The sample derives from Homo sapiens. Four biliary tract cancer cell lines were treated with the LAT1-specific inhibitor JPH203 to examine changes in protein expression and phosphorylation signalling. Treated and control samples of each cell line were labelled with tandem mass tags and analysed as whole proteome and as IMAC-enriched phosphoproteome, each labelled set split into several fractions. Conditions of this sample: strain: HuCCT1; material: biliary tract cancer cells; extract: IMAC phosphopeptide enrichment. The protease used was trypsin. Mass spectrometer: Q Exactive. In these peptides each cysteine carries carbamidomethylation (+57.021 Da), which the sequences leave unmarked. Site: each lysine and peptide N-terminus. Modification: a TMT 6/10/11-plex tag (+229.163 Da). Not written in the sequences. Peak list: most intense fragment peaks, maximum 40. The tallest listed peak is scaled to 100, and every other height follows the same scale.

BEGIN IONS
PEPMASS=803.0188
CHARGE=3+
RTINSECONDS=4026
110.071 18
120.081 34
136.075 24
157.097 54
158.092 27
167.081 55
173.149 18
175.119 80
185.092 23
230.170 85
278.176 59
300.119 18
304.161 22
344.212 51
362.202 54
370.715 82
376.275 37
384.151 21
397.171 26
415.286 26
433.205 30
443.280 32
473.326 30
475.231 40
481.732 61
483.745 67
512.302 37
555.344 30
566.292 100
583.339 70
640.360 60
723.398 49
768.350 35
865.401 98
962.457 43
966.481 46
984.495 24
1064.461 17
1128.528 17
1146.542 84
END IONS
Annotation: imm Y = 136.075; internal PS-CO = 157.097; y1-NH3 = 158.092; internal PS-H2O = 167.081; y1 = 175.119; internal PS = 185.092; cleaved tag = 230.170; internal PSD = 300.119; y2 = 304.161; b1 = 344.212; internal PPSD = 397.171; a2 = 415.286; y7(2+) = 433.205; b2 = 443.280; y8(2+) = 481.732; b3-H3PO4 = 512.302; y4 = 566.292; b4-H3PO4 = 583.339; b5-H3PO4 = 640.360; y6 = 768.350; y7 = 865.401; y8 = 962.457; b8-H3PO4 = 1064.461; y10-H2O = 1128.528; y10 = 1146.542
Peptide matches:
* NVS(ph)AGT(ph)QDVPSPPSDYVER: probable, 85%
* NVS(ph)AGTQDVPS(ph)PPSDYVER: unlikely, 15%
The fragments leave the site open.
PTMs: phosphorylation on S3 and phosphorylation on T6
Theoretical neutral mass: 2406.0345 Da
Error: +0.0 ppm
Intensity explained: 66%
Bond coverage: 9 of 18
Protein: Occludin (OCLN, Q16625)
Protein's organism: Homo sapiens